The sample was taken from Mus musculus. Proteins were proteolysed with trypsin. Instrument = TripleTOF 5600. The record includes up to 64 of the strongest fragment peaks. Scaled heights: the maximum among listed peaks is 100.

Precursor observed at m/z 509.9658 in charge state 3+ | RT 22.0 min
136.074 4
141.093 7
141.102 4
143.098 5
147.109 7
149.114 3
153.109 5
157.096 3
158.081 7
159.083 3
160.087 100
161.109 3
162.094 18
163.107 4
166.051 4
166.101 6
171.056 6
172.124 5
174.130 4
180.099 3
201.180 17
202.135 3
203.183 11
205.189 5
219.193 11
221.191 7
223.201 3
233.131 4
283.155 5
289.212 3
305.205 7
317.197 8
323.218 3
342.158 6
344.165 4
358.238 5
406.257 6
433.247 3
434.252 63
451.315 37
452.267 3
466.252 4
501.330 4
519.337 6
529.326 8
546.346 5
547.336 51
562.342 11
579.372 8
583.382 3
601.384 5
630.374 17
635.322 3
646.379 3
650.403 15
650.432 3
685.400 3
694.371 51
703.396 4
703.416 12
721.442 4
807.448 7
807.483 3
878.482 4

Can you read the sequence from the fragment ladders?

Precursor neutral mass is 1526.876 Da (m/z 509.9658, charge state 3+).

y ions in order from the C-terminus, measured from water plus a proton (19.018):
y1 451.315: +432.297 = K(+304.21)
y2 579.372: +128.057 = Q
y3 650.403: +71.031 = A
y4 721.442: +71.039 = A
From the final y ion to the full peptide (MH+): 806.44 = a gap, not read here

b ions, from the N-terminus, starting at a proton (1.007):
b1 434.252: +433.245 = E with the terminal +304.21
b2 547.336: +113.084 = L/I
b3 694.371: +147.035 = M(+15.99)
b4 807.448: +113.077 = L/I
b5 878.482: +71.034 = A
The gap from the last b ion to the whole peptide (MH+, less water) is 631.39, which corresponds to a gap, not read here

Match = (itraq8)-EIM(ox)IAAQK(itraq8), mass (calc.) = 1526.895 Da. The steps do not tell L from I, so the letters chosen there are not shown by the ladders.

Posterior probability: 90%
Ion assignments:
* 317.197 = y3-NH3++
* 406.257 = a1+
* 434.252 = b1+
* 451.315 = y1+
* 519.337 = a2+
* 529.326 = b2-H2O+
* 547.336 = b2+
* 562.342 = y2-NH3+
* 579.372 = y2+
* 630.374 = b3-CH4SO+
* 650.403 = y3+
* 694.371 = b3+
* 721.442 = y4+
* 807.448 = b4+
* 878.482 = b5+